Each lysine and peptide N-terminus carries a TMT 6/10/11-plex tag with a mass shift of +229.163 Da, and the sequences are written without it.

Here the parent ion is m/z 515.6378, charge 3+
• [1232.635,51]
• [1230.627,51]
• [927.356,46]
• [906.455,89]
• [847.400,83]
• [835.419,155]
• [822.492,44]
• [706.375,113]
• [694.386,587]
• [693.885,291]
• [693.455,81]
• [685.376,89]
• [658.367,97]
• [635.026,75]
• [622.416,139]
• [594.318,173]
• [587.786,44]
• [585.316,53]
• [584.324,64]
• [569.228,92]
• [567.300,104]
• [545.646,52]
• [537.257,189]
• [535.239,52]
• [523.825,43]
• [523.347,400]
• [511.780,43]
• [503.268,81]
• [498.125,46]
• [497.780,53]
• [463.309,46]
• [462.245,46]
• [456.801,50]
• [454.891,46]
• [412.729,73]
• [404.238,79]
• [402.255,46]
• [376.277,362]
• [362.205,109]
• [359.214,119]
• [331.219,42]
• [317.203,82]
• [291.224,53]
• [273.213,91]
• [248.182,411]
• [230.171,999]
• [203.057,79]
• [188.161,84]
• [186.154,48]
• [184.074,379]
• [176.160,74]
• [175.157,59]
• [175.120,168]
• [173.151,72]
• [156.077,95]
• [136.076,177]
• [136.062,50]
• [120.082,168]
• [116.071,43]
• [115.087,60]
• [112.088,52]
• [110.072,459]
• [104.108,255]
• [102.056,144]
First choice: SSYREAVFK
Probability correct: 90%
Formula: C65[13C]8H115N15[15N]2O19; Precursor mass error: +9.8 ppm; Explained intensity: 41%; Cleavages seen: 8 of 8; Taxon: Homo sapiens; Termini: one end was not made by the enzyme; Residues the ladder does not order: none
Fragment annotation:
• [1232.635,51] <?>
• [1230.627,51] <?>
• [927.356,46] <?>
• [906.455,89] <b6-NH3>
• [847.400,83] <?>
• [835.419,155] <b5-NH3>
• [822.492,44] <y5>
• [706.375,113] <b4-NH3>
• [694.386,587] <?>
• [693.885,291] <?>
• [693.455,81] <y4>
• [685.376,89] <?>
• [658.367,97] <?>
• [635.026,75] <?>
• [622.416,139] <y3>
• [594.318,173] <?>
• [587.786,44] <?>
• [585.316,53] <b8++>
• [584.324,64] <?>
• [569.228,92] <?>
• [567.300,104] <b3>
• [545.646,52] <?>
• [537.257,189] <?>
• [535.239,52] <?>
• [523.825,43] <?>
• [523.347,400] <y2>
• [511.780,43] <b7++>
• [503.268,81] <b7-NH3++>
• [498.125,46] <?>
• [497.780,53] <?>
• [463.309,46] <?>
• [462.245,46] <b6++>
• [456.801,50] <?>
• [454.891,46] <?>
• [412.729,73] <?>
• [404.238,79] <b2>
• [402.255,46] <?>
• [376.277,362] <y1>
• [362.205,109] <b4++>
• [359.214,119] <?>
• [331.219,42] <?>
• [317.203,82] <b1>
• [291.224,53] <?>
• [273.213,91] <?>
• [248.182,411] <?>
• [230.171,999] <intact tag>
• [203.057,79] <?>
• [188.161,84] <?>
• [186.154,48] <?>
• [184.074,379] <?>
• [176.160,74] <?>
• [175.157,59] <?>
• [175.120,168] <?>
• [173.151,72] <?>
• [156.077,95] <?>
• [136.076,177] <Imm-Y>
• [136.062,50] <?>
• [120.082,168] <Imm-F>
• [116.071,43] <?>
• [115.087,60] <?>
• [112.088,52] <Imm-R-NH3>
• [110.072,459] <?>
• [104.108,255] <?>
• [102.056,144] <Imm-E>

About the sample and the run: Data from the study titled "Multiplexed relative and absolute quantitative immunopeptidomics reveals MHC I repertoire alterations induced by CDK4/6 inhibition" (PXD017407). organism=Homo sapiens. The proteins were cleaved with trypsin. Precursors were fragmented using HCD; instrument: Q Exactive HF.